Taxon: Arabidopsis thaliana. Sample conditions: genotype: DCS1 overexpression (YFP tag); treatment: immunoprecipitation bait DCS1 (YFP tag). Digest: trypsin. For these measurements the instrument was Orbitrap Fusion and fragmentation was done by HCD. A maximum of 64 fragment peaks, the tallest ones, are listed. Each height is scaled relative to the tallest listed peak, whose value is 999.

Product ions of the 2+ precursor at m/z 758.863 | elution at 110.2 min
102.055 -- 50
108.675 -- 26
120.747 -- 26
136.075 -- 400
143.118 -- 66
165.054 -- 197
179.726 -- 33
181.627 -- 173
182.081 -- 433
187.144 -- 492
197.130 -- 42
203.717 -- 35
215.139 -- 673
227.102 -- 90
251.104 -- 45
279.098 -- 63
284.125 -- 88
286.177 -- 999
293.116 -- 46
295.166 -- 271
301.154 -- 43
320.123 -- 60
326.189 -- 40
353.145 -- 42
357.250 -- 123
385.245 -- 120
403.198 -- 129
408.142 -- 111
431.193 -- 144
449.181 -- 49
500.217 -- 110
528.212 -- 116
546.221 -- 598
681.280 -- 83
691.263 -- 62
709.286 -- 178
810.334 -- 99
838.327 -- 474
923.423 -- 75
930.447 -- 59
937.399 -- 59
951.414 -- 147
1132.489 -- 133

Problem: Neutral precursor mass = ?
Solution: Computed: 1515.711 Da. Method: (m/z − 1.00728) × 2.

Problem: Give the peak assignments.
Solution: y1+ 182.081; y2+ 295.166; y9+ 1132.489; b2+ 215.139; b3+ 286.177; b4+ 385.245; b2-H2O+ 197.130; a2+ 187.144; a4+ 357.250; int PE 227.102; int DY-CO 251.104; int DY 279.098; int PEG 284.125; int YE 293.116; int GFD 320.123; int DYE 408.142; int PEGF 431.193; int PEGFD 546.221; int PEGFDY 709.286; immonium E 102.055; immonium Y 136.075

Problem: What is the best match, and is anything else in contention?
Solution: TIAVPEGFDYELY 0.99

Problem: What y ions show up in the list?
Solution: y1, y2 and y9.

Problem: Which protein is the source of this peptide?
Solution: UDP-arabinopyranose mutase 1 (RGP1, Q9SRT9), residues 58 to 70.